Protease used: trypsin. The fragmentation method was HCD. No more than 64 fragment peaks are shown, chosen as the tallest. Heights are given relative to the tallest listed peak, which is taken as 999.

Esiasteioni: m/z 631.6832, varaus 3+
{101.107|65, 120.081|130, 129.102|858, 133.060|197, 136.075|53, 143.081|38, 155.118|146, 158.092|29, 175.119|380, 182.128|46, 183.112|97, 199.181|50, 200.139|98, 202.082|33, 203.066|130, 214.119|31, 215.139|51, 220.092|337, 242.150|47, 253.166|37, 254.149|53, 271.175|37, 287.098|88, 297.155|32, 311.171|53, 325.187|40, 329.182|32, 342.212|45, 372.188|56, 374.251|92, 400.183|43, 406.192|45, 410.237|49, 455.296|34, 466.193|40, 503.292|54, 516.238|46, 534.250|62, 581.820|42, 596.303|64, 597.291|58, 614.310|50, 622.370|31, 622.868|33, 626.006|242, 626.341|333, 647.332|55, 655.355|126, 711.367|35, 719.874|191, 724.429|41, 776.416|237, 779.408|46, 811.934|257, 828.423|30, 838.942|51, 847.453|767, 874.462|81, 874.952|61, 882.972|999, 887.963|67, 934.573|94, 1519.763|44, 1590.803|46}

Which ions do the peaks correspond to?
ion	m/z
y1 +R	175.12
y3 +AK	374.25
y4 +E	503.29
y6 +FE	779.41
y9^2 +LNR	581.82
y10^2 +F	655.36
y11^2 +E	719.87
y12^2 +L	776.42
y13^2 +A	811.93
y14^2 +A	847.45
y15^2 +A	882.97
b2 +KA	200.14
b3 +A	271.18
b4 +A	342.21
b5 +L	455.30
y1-17	158.09
y11-17^2	711.37
y14-17^2	838.94
y15-17^2	874.46
b2-18	182.13
b2-17	183.11
b3-18	253.17
b3-17	254.15
b4-17	325.19
a1	101.11
prec-17^3	626.01
internal AA	143.08
internal AAA	214.12
internal EAK-18	311.17
internal EAK	329.18
imm(F)	120.08
prec-17^3 13C	626.34

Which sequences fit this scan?
KAAALEFLNRFEEAKR - 0.99